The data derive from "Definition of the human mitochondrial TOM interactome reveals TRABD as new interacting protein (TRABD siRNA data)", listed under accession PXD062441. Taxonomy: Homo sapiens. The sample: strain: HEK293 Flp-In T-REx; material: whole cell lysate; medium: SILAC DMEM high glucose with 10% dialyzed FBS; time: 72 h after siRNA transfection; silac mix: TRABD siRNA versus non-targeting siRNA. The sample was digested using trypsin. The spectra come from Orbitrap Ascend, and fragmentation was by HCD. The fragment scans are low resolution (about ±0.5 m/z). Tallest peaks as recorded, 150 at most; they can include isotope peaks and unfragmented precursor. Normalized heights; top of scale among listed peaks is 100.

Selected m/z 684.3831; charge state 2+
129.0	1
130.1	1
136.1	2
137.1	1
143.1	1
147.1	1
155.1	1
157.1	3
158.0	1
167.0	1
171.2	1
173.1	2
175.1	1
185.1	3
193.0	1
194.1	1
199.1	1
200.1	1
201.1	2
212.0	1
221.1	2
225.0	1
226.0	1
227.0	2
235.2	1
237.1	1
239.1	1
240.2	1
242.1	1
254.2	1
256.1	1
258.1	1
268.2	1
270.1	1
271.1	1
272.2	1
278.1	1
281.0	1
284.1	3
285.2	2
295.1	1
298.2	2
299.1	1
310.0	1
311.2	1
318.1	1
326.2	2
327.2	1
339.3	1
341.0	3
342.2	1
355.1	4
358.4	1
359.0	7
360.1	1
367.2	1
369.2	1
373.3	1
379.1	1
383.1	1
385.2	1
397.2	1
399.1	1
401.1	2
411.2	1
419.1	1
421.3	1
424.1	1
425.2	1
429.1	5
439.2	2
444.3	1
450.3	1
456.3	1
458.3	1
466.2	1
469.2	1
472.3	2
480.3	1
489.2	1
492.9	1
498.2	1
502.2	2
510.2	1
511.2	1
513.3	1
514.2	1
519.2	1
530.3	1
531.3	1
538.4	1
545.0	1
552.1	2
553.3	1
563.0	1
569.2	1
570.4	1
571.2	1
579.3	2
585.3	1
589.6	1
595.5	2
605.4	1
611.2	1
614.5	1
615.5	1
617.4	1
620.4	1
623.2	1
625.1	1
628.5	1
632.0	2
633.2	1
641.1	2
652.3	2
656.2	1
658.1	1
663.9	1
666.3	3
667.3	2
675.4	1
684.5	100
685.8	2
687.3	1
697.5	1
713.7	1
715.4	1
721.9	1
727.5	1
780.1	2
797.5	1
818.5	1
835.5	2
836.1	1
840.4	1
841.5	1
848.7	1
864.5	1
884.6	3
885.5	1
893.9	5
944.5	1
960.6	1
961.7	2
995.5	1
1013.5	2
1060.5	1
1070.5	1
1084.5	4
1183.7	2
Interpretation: AIVAESLNNTSIK(+8) (confidence 0.99)
Modifications: a heavy SILAC label on K13; Formula: C52[13C]6H102N14[15N]2O21; Bond coverage: 7 of 12; Source protein: Replication factor C subunit 1 (RFC1, P35251); Position in protein: 688-700; Organism: Homo sapiens; Neutral mass: 1366.752 Da; Residues the ladder does not order: A1-I2, A4-E5, L7-N9, T10-S11
Marked peaks: y1 = 155.1; a2 = 157.1; b2 = 185.1; a3 = 256.1; y2 = 268.2; b3 = 284.1; y4 = 456.3; precursor-H2O(2+) = 675.4; y7 = 797.5; y8 = 884.6; y8 M+1 = 885.5; y10 = 1084.5; y11 = 1183.7